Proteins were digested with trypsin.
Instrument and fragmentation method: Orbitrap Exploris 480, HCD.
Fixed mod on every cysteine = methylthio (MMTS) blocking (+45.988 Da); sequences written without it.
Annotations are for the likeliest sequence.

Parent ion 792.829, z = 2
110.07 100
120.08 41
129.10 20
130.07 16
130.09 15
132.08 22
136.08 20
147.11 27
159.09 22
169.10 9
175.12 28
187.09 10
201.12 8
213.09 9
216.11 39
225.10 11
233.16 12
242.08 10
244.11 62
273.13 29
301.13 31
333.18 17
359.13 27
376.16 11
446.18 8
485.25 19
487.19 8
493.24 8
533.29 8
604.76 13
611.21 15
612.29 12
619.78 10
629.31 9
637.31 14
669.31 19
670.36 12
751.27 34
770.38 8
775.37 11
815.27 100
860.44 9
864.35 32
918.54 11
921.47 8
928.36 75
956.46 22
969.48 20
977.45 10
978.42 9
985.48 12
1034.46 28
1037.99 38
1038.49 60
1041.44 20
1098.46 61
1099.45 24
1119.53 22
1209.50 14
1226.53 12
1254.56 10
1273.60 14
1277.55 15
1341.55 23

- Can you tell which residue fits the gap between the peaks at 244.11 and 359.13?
  Observed 115.02, residue mass 115.03, matched to aspartate (D).

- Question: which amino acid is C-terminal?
  Lysine [K].

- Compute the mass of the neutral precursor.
  Multiplying (m/z − 1.00728) by 2 gives a neutral mass of 1583.643 Da.

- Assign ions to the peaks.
  147.11 y1
333.18 y3
815.27 y7
928.36 y8
1041.44 y9
1098.46 y10
1226.53 y11
1341.55 y12
244.11 b2
359.13 b3
487.19 b4
770.38 b7
129.10 y1-H2O
130.09 y1-NH3
751.27 y7-CH4SO
864.35 y8-CH4SO
977.45 y9-CH4SO
1034.46 y10-CH4SO
1209.50 y11-NH3
604.76 y11-H2O++
1277.55 y12-CH4SO
216.11 a2
159.09 immonium W

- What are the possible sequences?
  GWDQGLLGM(ox)CEGEK (0.99)

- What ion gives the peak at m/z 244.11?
  The signal at m/z 244.11 corresponds to b2, namely the first 2 residues (GW), charge 1+.

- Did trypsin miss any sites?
  Count: 0.

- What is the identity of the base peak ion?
  Peak m/z 815.27 -> y7: the last 7 residues (GMCEGEK), charge 1+.

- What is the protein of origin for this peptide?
  peptidylprolyl isomerase (Fkbp2, D3ZZR9), residues 148 to 161 (other genes whose proteins hold it: 2).